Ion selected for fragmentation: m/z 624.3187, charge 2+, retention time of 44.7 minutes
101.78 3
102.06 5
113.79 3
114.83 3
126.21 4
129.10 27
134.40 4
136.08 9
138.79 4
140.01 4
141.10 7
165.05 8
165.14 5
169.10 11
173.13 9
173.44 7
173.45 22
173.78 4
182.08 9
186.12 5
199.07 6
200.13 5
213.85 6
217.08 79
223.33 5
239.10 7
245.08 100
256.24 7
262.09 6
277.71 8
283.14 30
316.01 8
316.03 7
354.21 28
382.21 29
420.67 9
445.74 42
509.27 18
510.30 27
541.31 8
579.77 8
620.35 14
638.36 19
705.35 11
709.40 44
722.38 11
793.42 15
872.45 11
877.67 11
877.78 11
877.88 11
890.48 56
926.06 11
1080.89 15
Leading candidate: DELPANVKQAY
How sure: 99%
Close rivals: none in contention
Mass error: +2.8 ppm
Cleavages seen: 6 of 10
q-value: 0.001
Protein match: Protein scribble homolog (SCRIB, Q14160)
Protein positions: 1311-1321
Order taken from the database: D1-E2, N6-V7, K8-A10
Interpreted peaks:
101.78 3 unknown
102.06 5 immonium E
113.79 3 unknown
114.83 3 unknown
126.21 4 unknown
129.10 27 unknown
134.40 4 unknown
136.08 9 immonium Y
138.79 4 unknown
140.01 4 unknown
141.10 7 internal PA-CO
165.05 8 unknown
165.14 5 unknown
169.10 11 internal PA
173.13 9 unknown
173.44 7 unknown
173.45 22 unknown
173.78 4 unknown
182.08 9 y1
186.12 5 unknown
199.07 6 unknown
200.13 5 unknown
213.85 6 unknown
217.08 79 a2
223.33 5 unknown
239.10 7 unknown
245.08 100 b2
256.24 7 unknown
262.09 6 unknown
277.71 8 unknown
283.14 30 internal PAN
316.01 8 unknown
316.03 7 unknown
354.21 28 unknown
382.21 29 internal PANV
420.67 9 unknown
445.74 42 y8(2+)
509.27 18 y4
510.30 27 internal PANVK
541.31 8 unknown
579.77 8 unknown
620.35 14 unknown
638.36 19 internal PANVKQ
705.35 11 unknown
709.40 44 unknown
722.38 11 y6
793.42 15 y7
872.45 11 unknown
877.67 11 unknown
877.78 11 unknown
877.88 11 unknown
890.48 56 y8
926.06 11 unknown
1080.89 15 unknown

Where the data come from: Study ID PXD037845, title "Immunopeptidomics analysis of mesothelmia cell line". The biological material was derived from Homo sapiens. No digest: the peptides were measured without adding a protease. Data acquired on Orbitrap Fusion.